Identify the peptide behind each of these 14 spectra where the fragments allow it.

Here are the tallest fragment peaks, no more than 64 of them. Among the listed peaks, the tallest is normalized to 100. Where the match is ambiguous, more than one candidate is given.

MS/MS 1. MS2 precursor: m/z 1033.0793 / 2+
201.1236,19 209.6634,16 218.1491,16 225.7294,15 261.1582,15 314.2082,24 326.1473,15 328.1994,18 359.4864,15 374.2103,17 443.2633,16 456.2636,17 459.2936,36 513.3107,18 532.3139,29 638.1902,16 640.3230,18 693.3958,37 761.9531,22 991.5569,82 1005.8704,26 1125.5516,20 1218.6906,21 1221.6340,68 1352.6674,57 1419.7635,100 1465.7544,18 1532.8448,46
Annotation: 218.1491: y2 +AK, 459.2936: y4 +LQ, 693.3958: y6 +AY, 991.5569: y9 +GQI, 1218.6906: y11 +NI, 1419.7635: y13 +SN, 1532.8448: y14 +I, 201.1236: b2 +SL, 314.2082: b3 +L, 532.3139: b5 +FA, 328.1994: y3-H2O, 443.2633: b4-H2O, 261.1582: LF internal
Plausible peptides:
1. SLLFAISNNIGQIAYLQAK isolated at M+1, probability 99%

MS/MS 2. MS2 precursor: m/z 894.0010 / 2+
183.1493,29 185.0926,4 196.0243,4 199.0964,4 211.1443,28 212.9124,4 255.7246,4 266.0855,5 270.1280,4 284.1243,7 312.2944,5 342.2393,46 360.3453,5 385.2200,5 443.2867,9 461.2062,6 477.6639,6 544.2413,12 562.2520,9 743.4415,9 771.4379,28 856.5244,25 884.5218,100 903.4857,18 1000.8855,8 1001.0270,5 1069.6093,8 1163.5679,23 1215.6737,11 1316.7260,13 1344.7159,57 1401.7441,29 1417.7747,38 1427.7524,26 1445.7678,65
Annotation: 342.2393: y3 +PIL, 443.2867: y4 +T, 903.4857: y8, 385.2200: b3 +RLD, 771.4379: b7, 884.5218: b8 +L, 1215.6737: b11 +PSF, 1344.7159: b12 +E, 1445.7678: b13 +T, 1427.7524: b13-H2O, 743.4415: a7, 856.5244: a8, 1316.7260: a12, 1417.7747: a13, 183.1493: LP-CO internal, 185.0926: PS internal, 211.1443: LP internal, 461.2062: PSFE internal, 562.2520: PSFET internal
Plausible peptides:
1. RLDSVSILPSFETPIL, probability 90%

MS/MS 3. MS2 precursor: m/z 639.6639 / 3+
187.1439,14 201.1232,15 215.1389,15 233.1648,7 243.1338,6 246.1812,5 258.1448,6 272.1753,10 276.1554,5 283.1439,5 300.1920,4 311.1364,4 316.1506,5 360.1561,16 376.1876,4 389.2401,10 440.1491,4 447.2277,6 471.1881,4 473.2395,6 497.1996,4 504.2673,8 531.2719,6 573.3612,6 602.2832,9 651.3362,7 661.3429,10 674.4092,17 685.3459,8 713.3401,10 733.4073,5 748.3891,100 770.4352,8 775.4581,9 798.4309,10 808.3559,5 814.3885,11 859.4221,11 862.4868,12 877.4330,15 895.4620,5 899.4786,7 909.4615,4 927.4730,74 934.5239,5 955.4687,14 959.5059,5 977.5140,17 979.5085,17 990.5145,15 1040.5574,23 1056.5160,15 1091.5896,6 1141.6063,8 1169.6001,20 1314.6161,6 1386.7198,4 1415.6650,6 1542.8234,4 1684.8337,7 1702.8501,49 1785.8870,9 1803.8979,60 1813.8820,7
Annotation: 246.1812: y2 +VK, 573.3612: y5 +DVI, 674.4092: y6 +T, 775.4581: y7 +T, 862.4868: y8 +S, 977.5140: y9 +D, 201.1232: b2 +SL, 300.1920: b3 +V, 447.2277: b4 +M(+15.99), 959.5059: y9-H2O, 808.3559: b7-H2O
Plausible peptides:
1. SLVM(+15.99)YESLDSTTDVIVK isolated at M+1, probability 90%

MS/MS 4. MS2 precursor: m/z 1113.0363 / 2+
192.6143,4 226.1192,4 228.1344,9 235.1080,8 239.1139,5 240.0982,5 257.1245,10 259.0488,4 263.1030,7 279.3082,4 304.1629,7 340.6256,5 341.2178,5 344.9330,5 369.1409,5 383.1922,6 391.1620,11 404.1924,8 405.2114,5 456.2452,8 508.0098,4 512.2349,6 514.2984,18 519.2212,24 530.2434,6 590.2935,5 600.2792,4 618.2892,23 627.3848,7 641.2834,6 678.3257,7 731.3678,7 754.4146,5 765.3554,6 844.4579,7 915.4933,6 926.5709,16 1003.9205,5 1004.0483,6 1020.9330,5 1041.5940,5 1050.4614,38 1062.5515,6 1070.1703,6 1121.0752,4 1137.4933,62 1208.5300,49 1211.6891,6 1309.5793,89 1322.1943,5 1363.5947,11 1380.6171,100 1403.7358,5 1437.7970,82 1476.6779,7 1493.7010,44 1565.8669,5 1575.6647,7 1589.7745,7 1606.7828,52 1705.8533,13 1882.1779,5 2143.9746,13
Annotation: 304.1629: y2 +ER, 405.2114: y3 +T, 678.3257: y5 +SW, 765.3554: y6 +S, 1050.4614: y9 +GNN, 1137.4933: y10 +S, 1208.5300: y11 +A, 1309.5793: y12 +T, 1380.6171: y13 +A, 1493.7010: y14 +L, 1606.7828: y15 +L, 1705.8533: y16 +V, 263.1030: b2 +DF, 391.1620: b3 +Q, 519.2212: b4 +Q, 618.2892: b5 +V, 731.3678: b6 +L, 844.4579: b7 +L, 915.4933: b8 +A, 1363.5947: y13-NH3, 1476.6779: y14-NH3, 600.2792: b5-H2O, 235.1080: a2, 590.2935: a5, 228.1344: QV internal, 257.1245: QQ internal, 341.2178: QVL internal, 404.1924: FQQ internal
Plausible peptides:
1. DFQQVLLATASGNNSSWTER isolated at M+1, probability 99%

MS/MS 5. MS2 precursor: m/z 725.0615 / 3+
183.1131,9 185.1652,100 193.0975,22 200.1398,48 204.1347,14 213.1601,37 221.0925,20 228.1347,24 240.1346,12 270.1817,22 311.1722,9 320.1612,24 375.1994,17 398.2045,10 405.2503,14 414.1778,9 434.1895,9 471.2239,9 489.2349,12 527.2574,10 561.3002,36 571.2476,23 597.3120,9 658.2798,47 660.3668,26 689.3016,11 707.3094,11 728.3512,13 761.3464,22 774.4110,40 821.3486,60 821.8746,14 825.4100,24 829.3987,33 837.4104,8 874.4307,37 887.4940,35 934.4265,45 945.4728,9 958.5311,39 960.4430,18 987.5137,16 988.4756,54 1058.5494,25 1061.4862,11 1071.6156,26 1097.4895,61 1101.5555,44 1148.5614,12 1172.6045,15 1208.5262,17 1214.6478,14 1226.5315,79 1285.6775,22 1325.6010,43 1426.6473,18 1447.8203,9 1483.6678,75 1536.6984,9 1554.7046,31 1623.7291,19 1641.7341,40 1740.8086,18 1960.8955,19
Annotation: 375.1994: y3 +NNK, 561.3002: y5 +SV, 660.3668: y6 +V, 774.4110: y7 +N, 887.4940: y8 +L, 958.5311: y9 +A, 1071.6156: y10 +L, 228.1347: b2 +NL, 825.4100: b7, 988.4756: b8 +Y, 1101.5555: b9 +I, 1214.6478: b10 +L, 1285.6775: b11 +A, 200.1398: a2, 761.3464: PEKNEY internal
Plausible peptides:
1. NLPEKNEYILALNVSVNNK isolated at M+1, probability 99%

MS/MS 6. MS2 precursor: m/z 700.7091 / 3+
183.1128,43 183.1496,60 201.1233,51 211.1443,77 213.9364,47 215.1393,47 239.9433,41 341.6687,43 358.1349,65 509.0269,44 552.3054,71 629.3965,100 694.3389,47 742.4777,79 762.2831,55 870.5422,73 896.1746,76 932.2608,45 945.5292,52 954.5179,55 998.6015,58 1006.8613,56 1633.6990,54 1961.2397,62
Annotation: 629.3965: y5, 742.4777: y6 +L, 870.5422: y7 +Q, 998.6015: y8 +Q, 358.1349: b3 +DNQ
Plausible peptides:
1. DNQVIM(+15.99)NASLQQLIEVLR, probability 90%

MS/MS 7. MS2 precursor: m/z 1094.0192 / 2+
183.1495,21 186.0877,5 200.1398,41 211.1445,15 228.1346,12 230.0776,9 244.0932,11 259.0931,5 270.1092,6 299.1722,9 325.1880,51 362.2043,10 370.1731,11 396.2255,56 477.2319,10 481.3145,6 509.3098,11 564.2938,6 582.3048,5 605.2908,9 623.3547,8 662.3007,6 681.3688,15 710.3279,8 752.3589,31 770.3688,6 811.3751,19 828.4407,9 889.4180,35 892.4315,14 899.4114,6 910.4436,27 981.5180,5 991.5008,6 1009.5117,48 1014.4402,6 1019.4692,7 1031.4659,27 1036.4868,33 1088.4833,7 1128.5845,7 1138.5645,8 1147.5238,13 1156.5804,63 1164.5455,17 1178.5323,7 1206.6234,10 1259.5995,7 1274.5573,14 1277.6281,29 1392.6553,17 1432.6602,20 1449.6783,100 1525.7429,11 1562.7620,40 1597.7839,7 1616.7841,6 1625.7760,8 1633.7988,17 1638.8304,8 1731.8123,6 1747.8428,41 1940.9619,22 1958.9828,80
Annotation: 662.3007: y6, 1031.4659: y10, 1178.5323: y11 +F, 230.0776: b2 +DN, 710.3279: b6, 811.3751: b7 +T, 910.4436: b8 +V, 1009.5117: b9 +V, 1156.5804: b10 +F, 1525.7429: b14, 1638.8304: b15 +L, 244.0932: y2-H2O, 1014.4402: y10-NH3, 1259.5995: y12-H2O, 892.4315: b8-H2O, 991.5008: b9-H2O, 1138.5645: b10-H2O, 981.5180: a9, 1128.5845: a10, 299.1722: QLG internal, 370.1731: PGSQ internal, 582.3048: PFHTV internal, 681.3688: PFHTVV internal
Plausible peptides:
1. DNVPFHTVVFPGSQLGTEEN, probability 90%

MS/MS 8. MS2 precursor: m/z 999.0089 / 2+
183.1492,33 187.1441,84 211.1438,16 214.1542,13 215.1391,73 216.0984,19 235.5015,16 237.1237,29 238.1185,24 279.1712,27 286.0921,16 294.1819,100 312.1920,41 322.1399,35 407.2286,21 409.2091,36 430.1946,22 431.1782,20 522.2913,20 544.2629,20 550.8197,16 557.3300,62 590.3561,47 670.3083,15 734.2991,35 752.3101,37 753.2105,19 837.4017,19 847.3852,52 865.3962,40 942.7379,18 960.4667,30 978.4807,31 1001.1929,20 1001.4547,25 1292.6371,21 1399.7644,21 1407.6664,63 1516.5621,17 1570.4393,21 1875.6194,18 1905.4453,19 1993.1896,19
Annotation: 279.1712: y2 +LF, 590.3561: y5 +PIT, 322.1399: b3 +TYG, 752.3101: b7, 865.3962: b8 +I, 978.4807: b9 +I, 1292.6371: b12 +SQV, 1407.6664: b13 +D, 734.2991: b7-H2O, 847.3852: b8-H2O, 960.4667: b9-H2O, 237.1237: a2, 837.4017: a8, 294.1819: PIT-H2O internal, 312.1920: PIT internal, 430.1946: SQVD internal, 431.1782: ISDD internal
Plausible peptides:
1. TYGISDDIISQVDPITLF, probability 90%

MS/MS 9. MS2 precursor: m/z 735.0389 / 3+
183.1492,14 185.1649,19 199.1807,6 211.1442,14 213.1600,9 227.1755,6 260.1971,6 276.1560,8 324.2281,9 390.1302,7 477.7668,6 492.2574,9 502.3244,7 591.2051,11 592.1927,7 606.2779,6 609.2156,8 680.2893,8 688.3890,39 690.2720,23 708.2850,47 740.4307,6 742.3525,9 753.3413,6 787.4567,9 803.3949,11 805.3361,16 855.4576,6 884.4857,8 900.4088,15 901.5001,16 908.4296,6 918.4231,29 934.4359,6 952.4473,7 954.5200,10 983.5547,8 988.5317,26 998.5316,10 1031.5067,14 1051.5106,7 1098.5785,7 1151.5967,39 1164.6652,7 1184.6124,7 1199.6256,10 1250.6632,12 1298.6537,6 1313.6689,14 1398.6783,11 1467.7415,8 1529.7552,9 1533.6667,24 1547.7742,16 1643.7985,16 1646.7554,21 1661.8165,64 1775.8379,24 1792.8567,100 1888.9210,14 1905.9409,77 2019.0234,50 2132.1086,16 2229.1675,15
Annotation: 276.1560: y2 +EK, 502.3244: y4 +LI, 688.3890: y6 +GE, 787.4567: y7 +V, 901.5001: y8 +N, 988.5317: y9 +S, 1151.5967: y10 +Y, 1250.6632: y11 +V, 213.1600: b2 +IV, 952.4473: b9, 1051.5106: b10 +V, 803.3949: b8-H2O, 934.4359: b9-H2O, 185.1649: a2
Plausible peptides:
1. IVSAYEASMVYSNVGELIEK isolated at M+1, probability 90%

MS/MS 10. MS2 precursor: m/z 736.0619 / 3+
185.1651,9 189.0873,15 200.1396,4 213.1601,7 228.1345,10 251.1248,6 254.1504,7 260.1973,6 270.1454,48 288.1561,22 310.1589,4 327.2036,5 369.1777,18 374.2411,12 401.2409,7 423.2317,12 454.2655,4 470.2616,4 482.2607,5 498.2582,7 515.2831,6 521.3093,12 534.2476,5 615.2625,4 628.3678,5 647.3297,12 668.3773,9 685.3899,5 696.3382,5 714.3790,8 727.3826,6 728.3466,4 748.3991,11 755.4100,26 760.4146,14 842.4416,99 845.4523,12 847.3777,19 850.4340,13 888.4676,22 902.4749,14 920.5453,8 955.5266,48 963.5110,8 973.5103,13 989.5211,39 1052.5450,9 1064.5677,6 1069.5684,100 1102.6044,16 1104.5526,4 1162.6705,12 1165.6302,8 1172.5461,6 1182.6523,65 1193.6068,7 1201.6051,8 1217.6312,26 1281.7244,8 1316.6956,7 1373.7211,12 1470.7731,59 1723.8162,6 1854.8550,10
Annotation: 260.1973: y2 +IK, 920.5453: y8, 1162.6705: y10 +EI, 847.3777: b7, 1172.5461: b10 +PVE
Plausible peptides:
1. KPMFNDNPVEIAELSFLIK isolated at M+1, probability 45%

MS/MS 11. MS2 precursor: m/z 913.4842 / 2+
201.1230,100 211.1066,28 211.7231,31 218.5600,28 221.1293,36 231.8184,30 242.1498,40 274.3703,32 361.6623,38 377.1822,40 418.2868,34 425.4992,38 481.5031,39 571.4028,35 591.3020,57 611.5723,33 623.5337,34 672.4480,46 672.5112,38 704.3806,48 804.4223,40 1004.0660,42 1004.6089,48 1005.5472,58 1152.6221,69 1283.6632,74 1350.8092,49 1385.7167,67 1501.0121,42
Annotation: 591.3020: y5, 704.3806: y6 +L, 1005.5472: y9 +STI, 1152.6221: y10 +F, 1283.6632: y11 +M, 201.1230: b2 +SL, 804.4223: y14-H2O 2+
Plausible peptides:
1. SLLQTMFSTILTDDLK, probability 90%

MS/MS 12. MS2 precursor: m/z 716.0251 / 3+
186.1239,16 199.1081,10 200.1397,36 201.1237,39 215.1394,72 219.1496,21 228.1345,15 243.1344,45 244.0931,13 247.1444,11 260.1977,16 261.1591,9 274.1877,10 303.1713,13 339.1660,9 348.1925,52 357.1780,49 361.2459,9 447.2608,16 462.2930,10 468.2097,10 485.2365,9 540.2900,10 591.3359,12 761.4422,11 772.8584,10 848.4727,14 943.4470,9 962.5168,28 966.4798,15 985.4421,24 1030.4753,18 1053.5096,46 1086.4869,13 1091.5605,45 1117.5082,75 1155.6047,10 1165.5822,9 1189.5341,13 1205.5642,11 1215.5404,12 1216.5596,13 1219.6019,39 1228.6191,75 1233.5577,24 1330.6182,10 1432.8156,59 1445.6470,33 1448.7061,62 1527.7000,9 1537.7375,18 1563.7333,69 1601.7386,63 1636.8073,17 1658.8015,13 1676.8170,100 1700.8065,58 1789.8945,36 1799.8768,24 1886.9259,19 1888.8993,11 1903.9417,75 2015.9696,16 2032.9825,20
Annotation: 260.1977: y2 +LK, 361.2459: y3 +T, 462.2930: y4 +T, 591.3359: y5 +E, 761.4422: y7 +GI, 848.4727: y8 +S, 962.5168: y9 +N, 1091.5605: y10 +E, 1228.6191: y11 +H, 1448.7061: y13 +GY, 1563.7333: y14 +N(+0.98), 1676.8170: y15 +L, 1789.8945: y16 +I, 1903.9417: y17 +N, 2032.9825: y18 +E, 243.1344: b2 +LE, 357.1780: b3 +N, 1658.8015: y15-H2O, 1886.9259: y17-NH3, 2015.9696: y18-NH3, 339.1660: b3-H2O, 1537.7375: b14-H2O, 215.1394: a2, 200.1397: NI-CO internal, 228.1345: NI internal, 244.0931: EN internal
Plausible peptides:
1. LENILN(+0.98)GYHENSGIETTLK, probability 98%

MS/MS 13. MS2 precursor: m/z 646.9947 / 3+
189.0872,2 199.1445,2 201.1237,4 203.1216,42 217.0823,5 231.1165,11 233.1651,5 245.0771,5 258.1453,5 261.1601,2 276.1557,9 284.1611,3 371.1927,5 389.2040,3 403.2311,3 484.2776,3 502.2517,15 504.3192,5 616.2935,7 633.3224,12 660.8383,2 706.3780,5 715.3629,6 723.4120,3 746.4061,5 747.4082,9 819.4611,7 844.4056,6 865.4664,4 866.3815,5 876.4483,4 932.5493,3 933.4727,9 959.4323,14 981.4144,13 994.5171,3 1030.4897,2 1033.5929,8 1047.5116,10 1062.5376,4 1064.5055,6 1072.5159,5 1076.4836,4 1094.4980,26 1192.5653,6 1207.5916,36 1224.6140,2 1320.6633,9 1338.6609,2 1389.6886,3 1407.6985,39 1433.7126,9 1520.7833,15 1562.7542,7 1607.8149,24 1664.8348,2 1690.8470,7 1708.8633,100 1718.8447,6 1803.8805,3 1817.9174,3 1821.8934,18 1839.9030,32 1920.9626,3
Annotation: no ion series assigned
Plausible peptides: not identified

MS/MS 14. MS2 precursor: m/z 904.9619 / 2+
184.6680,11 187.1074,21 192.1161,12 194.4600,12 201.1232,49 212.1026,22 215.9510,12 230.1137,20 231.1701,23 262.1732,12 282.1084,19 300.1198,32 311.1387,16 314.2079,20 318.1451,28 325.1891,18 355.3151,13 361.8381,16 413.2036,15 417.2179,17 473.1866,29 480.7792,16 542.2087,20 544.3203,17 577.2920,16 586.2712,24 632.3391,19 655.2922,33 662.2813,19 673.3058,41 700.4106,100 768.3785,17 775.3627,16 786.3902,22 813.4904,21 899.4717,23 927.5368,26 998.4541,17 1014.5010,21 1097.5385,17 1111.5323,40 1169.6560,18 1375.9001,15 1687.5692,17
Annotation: 231.1701: y2 +VL, 201.1232: b2 +SL, 314.2079: b3 +I, 673.3058: b6 +DED, 786.3902: b7 +L, 899.4717: b8 +L, 1014.5010: b9 +D, 655.2922: b6-H2O, 768.3785: b7-H2O, 1097.5385: b10-H2O, 473.1866: IDED internal
Plausible peptides:
1. SLIDEDLLDTQTFSVL, probability 90%

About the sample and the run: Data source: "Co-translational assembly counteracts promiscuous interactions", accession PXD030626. The analysed material came from Saccharomyces cerevisiae. Enzymatic digestion was performed using trypsin. The measurements were made on Orbitrap Fusion Lumos. Fragment peaks have been charge-reduced to 1+ wherever their charge could be determined.